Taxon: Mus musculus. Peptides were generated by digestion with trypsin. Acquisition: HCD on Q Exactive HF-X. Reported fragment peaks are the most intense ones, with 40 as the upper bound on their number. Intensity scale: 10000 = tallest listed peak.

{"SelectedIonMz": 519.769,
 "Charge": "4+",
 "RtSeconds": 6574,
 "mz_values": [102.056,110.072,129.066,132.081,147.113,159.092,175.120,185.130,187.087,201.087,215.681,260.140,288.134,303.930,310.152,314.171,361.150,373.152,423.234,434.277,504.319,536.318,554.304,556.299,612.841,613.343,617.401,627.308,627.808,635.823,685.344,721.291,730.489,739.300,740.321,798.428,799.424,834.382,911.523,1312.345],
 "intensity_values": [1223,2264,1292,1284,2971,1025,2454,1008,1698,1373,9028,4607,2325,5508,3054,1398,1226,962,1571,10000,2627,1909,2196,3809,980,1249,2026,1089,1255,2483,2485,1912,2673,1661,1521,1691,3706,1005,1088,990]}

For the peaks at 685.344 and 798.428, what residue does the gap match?
The spacing comes out at 113.084. That corresponds to leucine or isoleucine (L/I), residue mass 113.084.

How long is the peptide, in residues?
Number of residues: 17.

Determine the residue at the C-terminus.
Arginine [R].

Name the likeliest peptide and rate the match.
  EQHSQELLAELLMHLER 99%

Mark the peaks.
556.299 (y9++) | 685.344 (y5) | 175.120 (y1) | 110.072 (H immonium) | 554.304 (y4) | 721.291 (b6-H2O) | 798.428 (y6) | 739.300 (b6) | 314.171 (int LAE) | 613.343 (y10++ M+1) | 361.150 (b6-H2O++) | 102.056 (a1) | 612.841 (y10++)

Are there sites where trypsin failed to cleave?
None present.

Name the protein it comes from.
FAST kinase domain-containing protein 4 (Tbrg4, Q91YM4), residues 195 to 211.

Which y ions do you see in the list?
y1, y4, y5, y6, y9 and y10.

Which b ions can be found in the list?
b6.